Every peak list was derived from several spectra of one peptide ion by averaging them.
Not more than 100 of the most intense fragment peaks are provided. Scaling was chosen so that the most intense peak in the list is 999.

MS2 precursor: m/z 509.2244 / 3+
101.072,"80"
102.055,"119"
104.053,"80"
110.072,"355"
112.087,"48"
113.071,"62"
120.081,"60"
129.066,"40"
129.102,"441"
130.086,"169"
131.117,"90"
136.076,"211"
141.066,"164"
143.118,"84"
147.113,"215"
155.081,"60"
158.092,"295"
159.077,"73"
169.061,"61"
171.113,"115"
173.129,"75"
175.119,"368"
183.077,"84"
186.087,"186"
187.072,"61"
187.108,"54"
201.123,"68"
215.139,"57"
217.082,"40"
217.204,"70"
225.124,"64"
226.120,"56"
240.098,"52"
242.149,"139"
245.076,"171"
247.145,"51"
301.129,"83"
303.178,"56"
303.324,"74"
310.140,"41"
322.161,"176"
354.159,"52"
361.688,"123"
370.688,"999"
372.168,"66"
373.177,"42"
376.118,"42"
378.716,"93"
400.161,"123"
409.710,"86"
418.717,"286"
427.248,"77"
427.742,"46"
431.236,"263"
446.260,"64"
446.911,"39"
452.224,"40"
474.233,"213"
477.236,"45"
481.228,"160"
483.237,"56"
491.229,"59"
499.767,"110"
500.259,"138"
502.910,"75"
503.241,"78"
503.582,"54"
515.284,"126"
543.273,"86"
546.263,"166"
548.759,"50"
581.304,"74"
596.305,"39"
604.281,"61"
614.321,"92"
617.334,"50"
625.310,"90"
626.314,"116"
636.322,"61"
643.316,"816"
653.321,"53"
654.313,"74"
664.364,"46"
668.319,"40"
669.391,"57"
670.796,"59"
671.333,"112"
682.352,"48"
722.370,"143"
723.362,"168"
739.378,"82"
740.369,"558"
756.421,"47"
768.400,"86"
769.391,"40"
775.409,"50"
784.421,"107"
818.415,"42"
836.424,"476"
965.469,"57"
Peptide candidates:
1. NADEMEPGTYKDR - 0.99
Modifications: none
Calculated monoisotopic mass: 1524.6515 Da
Bonds covered: 8 of 12
Protein match: NADH-quinone oxidoreductase subunit F (nuoF, P31979)
Protein positions: 90-102
Peak assignments:
175.12 → y1
581.30 → y4
682.35 → y5
739.38 → y6
836.42 → y7
418.72 → y7++
965.47 → y8
483.24 → y8++
548.76 → y9++
670.80 → y11++
186.09 → b2
818.42 → y7-H2O
409.71 → y7-H2O++
474.23 → y8-H2O++
169.06 → b2-NH3
158.09 → a2
376.12 → internal-DEM
102.06 → imm. E
104.05 → imm. M
112.09 → imm. R-NH3
136.08 → imm. Y

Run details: The analysed material came from Escherichia coli. Acquired with HCD fragmentation.